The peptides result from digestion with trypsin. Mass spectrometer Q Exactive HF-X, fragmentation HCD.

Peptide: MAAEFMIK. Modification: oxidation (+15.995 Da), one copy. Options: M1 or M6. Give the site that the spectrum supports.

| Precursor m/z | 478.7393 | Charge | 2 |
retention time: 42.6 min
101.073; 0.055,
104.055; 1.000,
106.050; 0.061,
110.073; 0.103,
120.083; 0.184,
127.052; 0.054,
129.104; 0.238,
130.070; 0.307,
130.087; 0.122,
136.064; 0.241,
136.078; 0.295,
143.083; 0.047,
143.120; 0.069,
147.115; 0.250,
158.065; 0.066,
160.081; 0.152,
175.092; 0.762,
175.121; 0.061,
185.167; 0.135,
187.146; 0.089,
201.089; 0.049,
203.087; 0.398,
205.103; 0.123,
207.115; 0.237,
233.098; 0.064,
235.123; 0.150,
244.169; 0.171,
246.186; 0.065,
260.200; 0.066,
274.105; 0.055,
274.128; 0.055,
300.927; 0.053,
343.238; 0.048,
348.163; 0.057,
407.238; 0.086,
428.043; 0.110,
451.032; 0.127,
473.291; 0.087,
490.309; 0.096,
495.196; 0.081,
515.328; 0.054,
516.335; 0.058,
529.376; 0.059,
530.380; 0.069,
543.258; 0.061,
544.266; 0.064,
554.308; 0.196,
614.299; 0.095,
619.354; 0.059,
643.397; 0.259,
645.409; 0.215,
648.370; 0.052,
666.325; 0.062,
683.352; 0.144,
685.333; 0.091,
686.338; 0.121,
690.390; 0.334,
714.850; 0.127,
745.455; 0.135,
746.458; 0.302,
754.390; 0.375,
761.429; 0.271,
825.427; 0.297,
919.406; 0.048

Judged by b2 at 203.087, y6 at 754.390 and y7 at 825.427, the fit is to M6 and not to M1. The modification is assigned to M6: MAAEFM(ox)IK.

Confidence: very strong, 99%
Fragment assignments: 104.055 = imm M, 175.092 = a2, 203.087 = b2, 754.390 = y6, 690.390 = y6-64, 825.427 = y7, 761.429 = y7-64, 147.115 = y1, 129.104 = y1-18, 554.308 = y4, 120.083 = imm F, 683.352 = y5, 130.087 = y1-17, 490.309 = y4-64, 407.238 = y3, 495.196 = int AEFM(ox), 260.200 = y2, 666.325 = y5-17, 619.354 = y5-64, 274.128 = b3, 343.238 = y3-64
Likely interfering peptide: RADEAAAVMGLTPK [z=3] - 244.169 = y2, 515.328 = y5, 543.258 = b5, 614.299 = b6, 685.333 = b7